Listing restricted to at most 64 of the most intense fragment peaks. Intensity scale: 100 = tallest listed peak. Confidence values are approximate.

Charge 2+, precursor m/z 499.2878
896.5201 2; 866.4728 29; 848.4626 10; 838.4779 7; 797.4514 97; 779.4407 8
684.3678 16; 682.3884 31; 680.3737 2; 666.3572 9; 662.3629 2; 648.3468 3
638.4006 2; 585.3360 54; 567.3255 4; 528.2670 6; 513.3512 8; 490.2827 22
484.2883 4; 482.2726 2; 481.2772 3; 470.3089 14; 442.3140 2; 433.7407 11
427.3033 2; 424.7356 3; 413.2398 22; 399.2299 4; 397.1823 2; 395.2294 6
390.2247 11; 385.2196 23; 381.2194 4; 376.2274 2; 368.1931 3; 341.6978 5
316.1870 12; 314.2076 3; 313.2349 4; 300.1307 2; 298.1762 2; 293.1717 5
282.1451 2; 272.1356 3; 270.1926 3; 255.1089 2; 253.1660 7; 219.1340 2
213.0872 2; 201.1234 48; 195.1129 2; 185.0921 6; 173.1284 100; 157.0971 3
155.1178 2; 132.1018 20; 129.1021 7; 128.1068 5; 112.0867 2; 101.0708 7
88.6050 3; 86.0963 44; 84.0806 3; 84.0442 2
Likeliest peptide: TVIRDPPSI (confident, 99%)
Mods: none
Chemical formula: C44H76N12O14
Error: +0.7 ppm
Share of listed intensity explained: 90%
Protein's organism: Homo sapiens
Neutral mass: 996.561 Da
Order not fixed by the main ion series: none
Labelled peaks: 132.1018 is y1, 219.1340 is y2, 316.1870 is y3, 413.2398 is y4, 528.2670 is y5, 684.3678 is y6, 797.4514 is y7, 399.2299 is y7^2, 896.5201 is y8, 201.1234 is b2, 314.2076 is b3, 470.3089 is b4, 585.3360 is b5, 293.1717 is b5^2, 682.3884 is b6, 341.6978 is b6^2, 779.4407 is b7, 390.2247 is b7^2, 866.4728 is b8, 433.7407 is b8^2, 298.1762 is y3-H2O, 395.2294 is y4-H2O, 666.3572 is y6-H2O, 567.3255 is b5-H2O, 381.2194 is b7-H2O^2, 848.4626 is b8-H2O, 424.7356 is b8-H2O^2, 173.1284 is a2, 442.3140 is a4, 838.4779 is a8, 490.2827 is precursor-H2O^2, 157.0971 is internal-PS-CO, 185.0921 is internal-PS, 195.1129 is internal-PP, 213.0872 is internal-DP, 270.1926 is internal-IR, 272.1356 is internal-RD, 282.1451 is internal-PPS, 385.2196 is internal-IRD, 482.2726 is internal-IRDP, 484.2883 is internal-VIRD, 86.0963 is Imm-L/I, 112.0867 is Imm-R-NH3

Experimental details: Material from Homo sapiens was analysed. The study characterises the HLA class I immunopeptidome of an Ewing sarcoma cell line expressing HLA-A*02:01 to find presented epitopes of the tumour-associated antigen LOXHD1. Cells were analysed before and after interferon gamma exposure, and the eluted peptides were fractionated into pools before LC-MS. Sample conditions: run type: fraction series; strain: SK-N-MC expressing HLA-A*02:01; material: cells; health: Ewing sarcoma; treatment: interferon gamma; dose: 100 IU/mL; time: 24 h; extract: HLA class I peptides (bb7.2 immunoprecipitation); fraction: 7. Keep in mind that nobody digested this sample with a protease before measuring it. Tandem mass spectra were obtained on Orbitrap Fusion by means of HCD fragmentation.